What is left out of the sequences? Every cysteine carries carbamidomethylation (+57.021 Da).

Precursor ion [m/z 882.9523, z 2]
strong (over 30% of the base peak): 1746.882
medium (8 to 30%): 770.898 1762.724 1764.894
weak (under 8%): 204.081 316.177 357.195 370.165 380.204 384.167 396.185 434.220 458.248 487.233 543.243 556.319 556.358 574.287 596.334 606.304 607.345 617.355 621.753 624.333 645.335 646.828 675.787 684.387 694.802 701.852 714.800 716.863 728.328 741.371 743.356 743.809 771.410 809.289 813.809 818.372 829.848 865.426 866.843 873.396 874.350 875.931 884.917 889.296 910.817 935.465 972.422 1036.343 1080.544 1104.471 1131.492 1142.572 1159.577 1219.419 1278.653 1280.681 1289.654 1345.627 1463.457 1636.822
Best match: QPHLFHAYSQPGVQR
Confidence: fairly high, 90%
Mods: none
Formula: C80H117N25O21
Monoisotopic mass: 1763.8856 Da
Explained intensity: 18%
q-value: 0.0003
Source protein: BAG family molecular chaperone regulator 3 (Bag3, Q9JLV1)
Taxon: Mus musculus
Residues whose order the peaks leave open: P2-H3, H6-Y8, P11-R15
Annotation: y5 = 556.319, y6 = 684.387, y7 = 771.410, y10 = 1142.572, y11 = 1289.654, y11²⁺ = 645.335, y12²⁺ = 701.852, y14 = 1636.822, b4-H2O = 458.248, b5-NH3 = 606.304, b6-NH3 = 743.356, b12-H2O = 1345.627, precursor = 1764.894

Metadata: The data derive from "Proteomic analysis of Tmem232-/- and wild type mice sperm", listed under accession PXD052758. The sample was prepared from Mus musculus. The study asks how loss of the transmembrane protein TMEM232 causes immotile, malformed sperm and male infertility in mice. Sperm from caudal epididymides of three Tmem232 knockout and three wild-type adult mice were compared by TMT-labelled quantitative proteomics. Protease: trypsin. Instrument used: timsTOF Pro. Where isotope peaks gave a fragment's charge, it was converted to its singly charged m/z.